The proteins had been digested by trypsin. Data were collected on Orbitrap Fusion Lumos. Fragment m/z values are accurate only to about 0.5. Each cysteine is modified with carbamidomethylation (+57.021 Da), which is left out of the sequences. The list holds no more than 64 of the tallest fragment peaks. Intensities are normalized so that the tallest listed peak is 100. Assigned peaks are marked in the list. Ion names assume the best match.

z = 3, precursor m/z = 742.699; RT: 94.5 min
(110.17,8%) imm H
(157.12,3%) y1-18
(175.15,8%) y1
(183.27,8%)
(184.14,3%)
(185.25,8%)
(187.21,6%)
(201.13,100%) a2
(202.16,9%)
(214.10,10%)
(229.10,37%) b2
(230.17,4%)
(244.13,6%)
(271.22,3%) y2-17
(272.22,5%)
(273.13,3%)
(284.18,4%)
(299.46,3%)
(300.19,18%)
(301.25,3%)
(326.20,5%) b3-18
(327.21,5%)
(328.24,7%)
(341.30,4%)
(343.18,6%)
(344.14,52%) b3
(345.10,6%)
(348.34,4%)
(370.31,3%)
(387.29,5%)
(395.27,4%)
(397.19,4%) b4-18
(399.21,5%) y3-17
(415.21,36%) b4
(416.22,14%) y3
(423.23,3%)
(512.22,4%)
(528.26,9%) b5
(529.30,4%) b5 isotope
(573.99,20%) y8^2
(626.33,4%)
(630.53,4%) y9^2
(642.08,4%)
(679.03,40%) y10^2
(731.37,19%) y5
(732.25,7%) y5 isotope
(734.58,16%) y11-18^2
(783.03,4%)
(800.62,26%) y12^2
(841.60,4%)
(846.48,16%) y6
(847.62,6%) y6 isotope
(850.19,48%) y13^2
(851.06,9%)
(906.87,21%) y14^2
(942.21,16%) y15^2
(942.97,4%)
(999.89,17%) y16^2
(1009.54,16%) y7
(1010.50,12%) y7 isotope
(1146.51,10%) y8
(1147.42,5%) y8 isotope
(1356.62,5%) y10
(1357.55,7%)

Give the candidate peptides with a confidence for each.
DLDAIVNEPLHYDWEQLR
Est. probability: 99%
Close rivals: none

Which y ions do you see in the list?
y1, y3, y5, y6, y7, y8, y9, y10, y12, y13, y14, y15 and y16.